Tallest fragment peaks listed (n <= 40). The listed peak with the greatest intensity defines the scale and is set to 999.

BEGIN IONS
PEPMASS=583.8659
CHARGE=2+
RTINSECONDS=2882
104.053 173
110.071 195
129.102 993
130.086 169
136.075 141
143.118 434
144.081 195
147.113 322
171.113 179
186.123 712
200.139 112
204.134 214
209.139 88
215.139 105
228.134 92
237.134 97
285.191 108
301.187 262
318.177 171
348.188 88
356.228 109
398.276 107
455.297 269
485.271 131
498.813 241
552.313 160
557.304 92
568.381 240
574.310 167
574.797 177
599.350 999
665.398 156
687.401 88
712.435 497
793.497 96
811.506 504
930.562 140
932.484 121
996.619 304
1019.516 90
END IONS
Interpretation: AVGKVIPALNGK
Probability correct: 0.99
Alternative assignments: none close
Mods: none
Formula: C53H95N15O14
Bond coverage: 8 of 11
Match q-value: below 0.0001
Precursor neutral mass: 1165.717 Da
Stretches of unproven order: A1-V2, P7-L9
Interpreted peaks:
mz,ion
129.102,y1-H2O
130.086,y1-NH3
143.118,a2
147.113,y1
171.113,b2
186.123,y2-H2O
200.139,a3
204.134,y2
228.134,b3
285.191,internal VGK
318.177,y3
356.228,b4
398.276,internal GKVI
455.297,b5
485.271,y5-NH3
498.813,y10(2+)
568.381,b6
599.350,y6
712.435,y7
811.506,y8
996.619,y10

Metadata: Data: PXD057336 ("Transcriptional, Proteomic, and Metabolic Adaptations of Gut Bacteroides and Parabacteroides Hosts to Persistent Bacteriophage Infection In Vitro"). The digestion used trypsin. Mass spectrometer: Orbitrap Exploris 480. Fragmentation method: HCD.